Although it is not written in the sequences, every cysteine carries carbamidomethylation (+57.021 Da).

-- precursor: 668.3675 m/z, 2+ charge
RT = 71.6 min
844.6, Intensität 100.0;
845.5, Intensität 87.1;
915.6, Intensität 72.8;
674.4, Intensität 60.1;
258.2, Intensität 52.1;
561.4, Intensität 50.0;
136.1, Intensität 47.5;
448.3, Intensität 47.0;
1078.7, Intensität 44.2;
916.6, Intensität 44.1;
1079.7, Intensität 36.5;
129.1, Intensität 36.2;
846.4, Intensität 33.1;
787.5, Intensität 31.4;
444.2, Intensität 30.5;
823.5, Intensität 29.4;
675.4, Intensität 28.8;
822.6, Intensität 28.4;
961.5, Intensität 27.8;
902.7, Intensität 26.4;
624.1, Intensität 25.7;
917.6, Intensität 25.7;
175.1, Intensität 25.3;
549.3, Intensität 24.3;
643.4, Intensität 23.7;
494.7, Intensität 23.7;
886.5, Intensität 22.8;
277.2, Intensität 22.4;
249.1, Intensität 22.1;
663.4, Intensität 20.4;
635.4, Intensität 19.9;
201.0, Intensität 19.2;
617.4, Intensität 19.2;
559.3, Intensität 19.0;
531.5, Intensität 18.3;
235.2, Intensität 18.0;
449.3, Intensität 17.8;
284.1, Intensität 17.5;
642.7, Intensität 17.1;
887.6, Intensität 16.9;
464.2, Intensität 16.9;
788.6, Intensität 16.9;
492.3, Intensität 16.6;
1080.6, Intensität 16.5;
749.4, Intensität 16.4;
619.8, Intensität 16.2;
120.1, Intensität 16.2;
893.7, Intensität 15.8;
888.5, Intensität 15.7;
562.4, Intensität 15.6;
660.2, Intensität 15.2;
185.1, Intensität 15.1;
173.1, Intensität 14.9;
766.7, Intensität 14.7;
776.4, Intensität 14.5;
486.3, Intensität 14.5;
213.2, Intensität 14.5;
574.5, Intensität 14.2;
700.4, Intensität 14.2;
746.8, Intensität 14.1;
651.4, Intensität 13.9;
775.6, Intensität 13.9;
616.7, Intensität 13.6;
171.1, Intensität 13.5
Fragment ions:
ion	m/z
y1 +R	175.1
y4 +GSE	448.3
y5 +L	561.4
y6 +L	674.4
y7 +I	787.5
y8 +G	844.6
y9 +A	915.6
y10 +Y	1078.7
b3 +SGI	258.2
b5 +YA	492.3
b6 +G	549.3
b8 +IL	775.6
a5	464.2
imm Y	136.1
y4+i	449.3
y5+i	562.4
y6+i	675.4
y7+i	788.6
y9+i	916.6
y10+i	1079.7
Best candidate: SGIYAGILLGSER
Conf.: 99%
Mods: none
Elemental formula: C59H98N16O19
Calculated mass: 1334.7194 Da
Explained intensity: 45%
Bond coverage: 8 of 12
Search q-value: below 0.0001
Protein match: Uncharacterized protein (TGRH88_011720, A0A7J6KBA1)
Location: 586-598
Species: Toxoplasma gondii
Stretches of unproven order: S1-I3, G10-E12

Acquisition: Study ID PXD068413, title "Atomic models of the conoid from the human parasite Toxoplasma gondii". Source species: Toxoplasma gondii. The proteins underwent trypsin digestion. Spectra from Orbitrap Eclipse. Low-resolution MS/MS; allow 0.5 m/z on fragment masses.